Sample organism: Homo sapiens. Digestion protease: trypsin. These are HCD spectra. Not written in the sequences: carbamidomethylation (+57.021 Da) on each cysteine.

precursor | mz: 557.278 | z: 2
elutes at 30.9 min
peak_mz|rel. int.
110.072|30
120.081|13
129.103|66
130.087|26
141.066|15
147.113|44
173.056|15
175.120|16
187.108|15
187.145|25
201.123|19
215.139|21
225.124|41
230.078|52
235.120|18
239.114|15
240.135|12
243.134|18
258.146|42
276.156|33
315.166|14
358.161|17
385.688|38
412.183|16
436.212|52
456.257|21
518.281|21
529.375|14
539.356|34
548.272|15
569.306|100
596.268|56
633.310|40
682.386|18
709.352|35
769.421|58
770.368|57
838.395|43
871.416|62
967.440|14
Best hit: [+42.0106]-SITHDIEEK - 0.99
Mods: acetylation on the N-terminus; Calculated mass: 1112.5350 Da; Share of listed intensity explained: 62%; Neutral mass: 1112.541 Da
Matched peaks: y1 (147.11); y2 (276.16); y4 (518.28); y5 (633.31); y6 (770.37); y6^2 (385.69); y7 (871.42); y7^2 (436.21); b2 (243.13); b5 (596.27); b6 (709.35); b7 (838.40); b8 (967.44); y1-H2O (129.10); y1-NH3 (130.09); y2-H2O (258.15); b2-H2O (225.12); a2 (215.14); p-H2O^2 (548.27); internal-TH (239.11); internal-DIE (358.16); imm H (110.07)